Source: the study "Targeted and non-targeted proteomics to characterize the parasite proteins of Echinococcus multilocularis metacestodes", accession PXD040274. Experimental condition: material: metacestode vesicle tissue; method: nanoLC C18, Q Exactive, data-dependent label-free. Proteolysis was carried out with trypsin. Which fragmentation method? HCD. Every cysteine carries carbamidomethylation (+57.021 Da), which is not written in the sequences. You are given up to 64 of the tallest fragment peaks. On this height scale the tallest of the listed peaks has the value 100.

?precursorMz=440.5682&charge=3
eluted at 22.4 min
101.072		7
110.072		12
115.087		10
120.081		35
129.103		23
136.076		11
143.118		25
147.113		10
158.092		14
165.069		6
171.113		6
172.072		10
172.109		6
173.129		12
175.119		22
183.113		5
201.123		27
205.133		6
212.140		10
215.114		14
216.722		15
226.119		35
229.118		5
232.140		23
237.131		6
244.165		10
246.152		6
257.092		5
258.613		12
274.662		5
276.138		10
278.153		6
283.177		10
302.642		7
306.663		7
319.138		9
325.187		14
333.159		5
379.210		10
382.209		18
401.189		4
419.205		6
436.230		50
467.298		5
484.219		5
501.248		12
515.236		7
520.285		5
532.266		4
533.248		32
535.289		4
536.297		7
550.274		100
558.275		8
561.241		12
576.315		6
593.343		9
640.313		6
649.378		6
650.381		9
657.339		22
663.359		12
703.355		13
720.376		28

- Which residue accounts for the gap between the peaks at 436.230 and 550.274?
  The step is 114.044; asparagine (N) has residue mass 114.043 and matches it.

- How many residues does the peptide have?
  12 residues in total.

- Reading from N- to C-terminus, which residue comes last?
  Arginine, symbol R.

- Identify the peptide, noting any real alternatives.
  M[Oxidation]KPQVGINGFGR, 0.98

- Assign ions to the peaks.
  imm Q 101.072
imm F 120.081
internal-GI-CO 143.118
y1-NH3 158.092
internal-GI 171.113
internal-NG 172.072
y1 175.119
b2-CH4SO 212.140
y2-NH3 215.114
internal-PQ 226.119
y2 232.140
b2 276.138
internal-NGF 319.138
internal-PQV 325.187
y3 379.210
internal-PQVG 382.209
y4-NH3 419.205
y4 436.230
b4-NH3 484.219
b4 501.248
y5-NH3 533.248
y5 550.274
b6-CH4SO 593.343
b6-NH3 640.313
b6 657.339
y6 663.359
y7-NH3 703.355
y7 720.376

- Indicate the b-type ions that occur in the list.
  b2, b4 and b6.

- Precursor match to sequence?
  Calculation gives m/z 440.5678, hence an error of +0.9 ppm.